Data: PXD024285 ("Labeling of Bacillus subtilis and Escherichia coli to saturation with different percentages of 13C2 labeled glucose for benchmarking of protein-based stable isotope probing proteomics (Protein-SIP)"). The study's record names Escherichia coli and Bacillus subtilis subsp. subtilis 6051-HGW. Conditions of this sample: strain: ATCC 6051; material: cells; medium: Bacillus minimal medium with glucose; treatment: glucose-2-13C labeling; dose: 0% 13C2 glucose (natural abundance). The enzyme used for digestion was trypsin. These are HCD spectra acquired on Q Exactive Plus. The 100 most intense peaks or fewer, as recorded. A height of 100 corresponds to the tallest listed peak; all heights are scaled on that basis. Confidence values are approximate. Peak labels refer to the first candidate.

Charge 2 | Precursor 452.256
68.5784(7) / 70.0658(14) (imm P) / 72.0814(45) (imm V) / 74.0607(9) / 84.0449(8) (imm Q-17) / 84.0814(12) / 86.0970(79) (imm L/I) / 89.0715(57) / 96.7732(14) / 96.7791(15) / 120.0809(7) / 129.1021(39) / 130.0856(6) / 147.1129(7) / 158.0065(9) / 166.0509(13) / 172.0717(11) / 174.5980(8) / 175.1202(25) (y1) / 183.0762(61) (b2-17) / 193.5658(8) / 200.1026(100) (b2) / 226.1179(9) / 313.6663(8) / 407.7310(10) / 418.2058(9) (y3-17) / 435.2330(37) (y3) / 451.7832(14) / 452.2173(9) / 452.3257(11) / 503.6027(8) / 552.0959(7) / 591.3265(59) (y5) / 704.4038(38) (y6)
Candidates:
1. AQLGVPYR (0.98)
Modifications: none; Elemental formula: C41H66N12O11; Theoretical neutral mass: 902.4974 Da; Explained intensity: 62%; Cleavages seen: 4 of 7; Protein match: Peptidoglycan endopeptidase LytF (lytF, O07532); Position in protein: 382-389; Organism: Bacillus subtilis; Observed mass: 902.497 Da; Order taken from the database: A1-Q2, G4-V5, P6-Y7